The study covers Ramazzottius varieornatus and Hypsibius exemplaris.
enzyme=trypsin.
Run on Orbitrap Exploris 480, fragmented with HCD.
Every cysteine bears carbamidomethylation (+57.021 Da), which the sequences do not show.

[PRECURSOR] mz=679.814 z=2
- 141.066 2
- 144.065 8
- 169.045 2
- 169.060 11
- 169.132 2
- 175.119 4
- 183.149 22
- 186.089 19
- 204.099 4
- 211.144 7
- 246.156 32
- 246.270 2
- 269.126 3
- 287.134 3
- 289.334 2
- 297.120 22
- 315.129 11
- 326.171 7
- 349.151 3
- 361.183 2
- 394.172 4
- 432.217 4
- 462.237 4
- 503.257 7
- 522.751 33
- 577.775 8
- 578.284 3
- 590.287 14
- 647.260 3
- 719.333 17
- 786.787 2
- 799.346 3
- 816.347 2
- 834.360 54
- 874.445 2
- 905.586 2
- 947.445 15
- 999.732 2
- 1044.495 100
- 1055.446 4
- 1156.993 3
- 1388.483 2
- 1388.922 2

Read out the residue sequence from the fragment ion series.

The precursor at m/z 679.814 with charge 2+ has a neutral mass of 1357.613 Da.

y ladder from the C-terminus, baseline water + proton = 19.018:
y1 175.119: +156.101 = R
y2 246.156: +71.037 = A
y3 361.183: +115.027 = D
y4 432.217: +71.034 = A
y5 503.257: +71.040 = A
y6 590.287: +87.030 = S
y7 719.333: +129.046 = E
y8 834.360: +115.027 = D
y9 947.445: +113.085 = L/I
y10 1044.495: +97.050 = P
Mass difference, last y ion to MH+: 314.13 = a gap, perhaps Q + W

Reading, N- to C-terminus: {314.13}PLDESAADAR (unresolved stretches are given as masses). Each L may be isoleucine.

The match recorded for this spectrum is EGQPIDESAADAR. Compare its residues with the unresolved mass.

314.13: EGQ, 314.123 by calculation
The whole peptide comes to 1357.611 Da, against 1357.613 measured.

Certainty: 0.99
Matched peaks: 175.12 y1, 246.16 y2, 361.18 y3, 432.22 y4, 503.26 y5, 590.29 y6, 719.33 y7, 834.36 y8, 947.45 y9, 1044.50 y10, 522.75 y10++, 315.13 b3, 816.35 y8-H2O, 577.78 y11-H2O++, 169.06 b2-H2O, 297.12 b3-H2O, 394.17 b4-H2O, 287.13 a3, 183.15 internal-PI-CO, 186.09 internal-GQ, 211.14 internal-PI, 326.17 internal-PID